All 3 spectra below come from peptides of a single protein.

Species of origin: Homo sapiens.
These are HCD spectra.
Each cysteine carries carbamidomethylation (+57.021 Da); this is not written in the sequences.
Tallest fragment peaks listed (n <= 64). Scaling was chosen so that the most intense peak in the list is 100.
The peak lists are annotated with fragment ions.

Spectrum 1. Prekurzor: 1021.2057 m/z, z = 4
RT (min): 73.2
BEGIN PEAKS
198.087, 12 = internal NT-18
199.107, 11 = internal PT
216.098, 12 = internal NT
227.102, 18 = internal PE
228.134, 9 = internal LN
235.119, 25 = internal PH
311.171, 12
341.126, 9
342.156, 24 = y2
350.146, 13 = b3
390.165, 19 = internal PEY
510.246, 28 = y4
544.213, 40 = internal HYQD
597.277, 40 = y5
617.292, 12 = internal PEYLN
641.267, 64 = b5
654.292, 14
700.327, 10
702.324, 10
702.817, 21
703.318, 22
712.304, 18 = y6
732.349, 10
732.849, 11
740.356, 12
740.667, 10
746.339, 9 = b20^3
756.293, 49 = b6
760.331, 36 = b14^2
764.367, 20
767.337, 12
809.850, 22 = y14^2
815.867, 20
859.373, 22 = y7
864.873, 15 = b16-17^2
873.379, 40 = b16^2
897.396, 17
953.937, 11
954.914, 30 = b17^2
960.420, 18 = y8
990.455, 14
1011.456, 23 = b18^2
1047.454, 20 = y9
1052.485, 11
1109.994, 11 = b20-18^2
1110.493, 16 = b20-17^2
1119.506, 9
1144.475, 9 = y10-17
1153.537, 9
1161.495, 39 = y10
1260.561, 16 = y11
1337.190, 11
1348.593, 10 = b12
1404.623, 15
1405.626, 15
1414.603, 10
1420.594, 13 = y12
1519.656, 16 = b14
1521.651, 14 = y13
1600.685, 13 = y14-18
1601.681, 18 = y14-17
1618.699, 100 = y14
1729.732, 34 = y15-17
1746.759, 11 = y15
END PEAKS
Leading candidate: DPHYQDPHSTAVGNPEYLNTVQPTCVNSTFDSPAHW
Estimated confidence: secure, 99%

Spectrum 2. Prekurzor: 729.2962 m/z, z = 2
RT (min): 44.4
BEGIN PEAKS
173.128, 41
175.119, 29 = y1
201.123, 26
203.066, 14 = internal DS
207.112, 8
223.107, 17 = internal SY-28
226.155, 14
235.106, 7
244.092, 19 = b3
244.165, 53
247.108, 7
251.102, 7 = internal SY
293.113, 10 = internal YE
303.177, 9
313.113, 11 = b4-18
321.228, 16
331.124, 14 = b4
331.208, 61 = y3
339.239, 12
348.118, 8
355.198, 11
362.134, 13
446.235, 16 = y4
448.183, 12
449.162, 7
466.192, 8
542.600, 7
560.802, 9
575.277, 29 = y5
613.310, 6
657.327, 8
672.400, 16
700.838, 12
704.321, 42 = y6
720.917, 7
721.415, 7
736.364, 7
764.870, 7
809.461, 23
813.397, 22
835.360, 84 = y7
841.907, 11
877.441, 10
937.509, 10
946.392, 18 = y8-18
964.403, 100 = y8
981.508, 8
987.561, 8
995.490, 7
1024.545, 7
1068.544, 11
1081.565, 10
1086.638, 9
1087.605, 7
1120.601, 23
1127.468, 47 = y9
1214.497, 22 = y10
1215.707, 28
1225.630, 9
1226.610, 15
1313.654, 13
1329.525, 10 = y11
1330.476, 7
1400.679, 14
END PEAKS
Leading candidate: GADSYEMEEDGVR
Estimated confidence: secure, 99%

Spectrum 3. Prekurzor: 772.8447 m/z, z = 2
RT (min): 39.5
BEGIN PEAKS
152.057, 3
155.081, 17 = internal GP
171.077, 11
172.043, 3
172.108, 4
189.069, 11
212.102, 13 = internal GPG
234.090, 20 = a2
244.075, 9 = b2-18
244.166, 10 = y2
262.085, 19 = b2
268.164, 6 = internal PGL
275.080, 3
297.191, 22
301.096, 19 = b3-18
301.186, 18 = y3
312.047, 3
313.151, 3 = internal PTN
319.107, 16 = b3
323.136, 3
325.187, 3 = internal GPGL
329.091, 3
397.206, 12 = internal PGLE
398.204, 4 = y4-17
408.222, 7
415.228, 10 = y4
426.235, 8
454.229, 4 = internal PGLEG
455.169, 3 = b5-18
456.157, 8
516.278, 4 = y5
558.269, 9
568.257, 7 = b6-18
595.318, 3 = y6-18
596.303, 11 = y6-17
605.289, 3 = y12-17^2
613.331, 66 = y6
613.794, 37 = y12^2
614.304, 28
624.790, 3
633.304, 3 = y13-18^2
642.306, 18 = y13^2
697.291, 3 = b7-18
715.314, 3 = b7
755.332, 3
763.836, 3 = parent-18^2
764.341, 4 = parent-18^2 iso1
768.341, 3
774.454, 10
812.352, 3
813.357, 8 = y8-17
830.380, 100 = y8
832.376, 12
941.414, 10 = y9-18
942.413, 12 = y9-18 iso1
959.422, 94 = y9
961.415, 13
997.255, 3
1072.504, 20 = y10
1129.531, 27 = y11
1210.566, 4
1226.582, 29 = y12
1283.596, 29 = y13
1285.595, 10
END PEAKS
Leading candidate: CTGPGLEGCPTNGPK
Estimated confidence: secure, 99%

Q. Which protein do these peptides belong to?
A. Epidermal growth factor receptor (EGFR, P00533).

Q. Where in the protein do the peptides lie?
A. GADSYEMEEDGVR (312-324), CTGPGLEGCPTNGPK (628-642), DPHYQDPHSTAVGNPEYLNTVQPTCVNSTFDSPAHW (1122-1157).

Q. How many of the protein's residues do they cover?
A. 64 of 1210 residues; coverage 5%.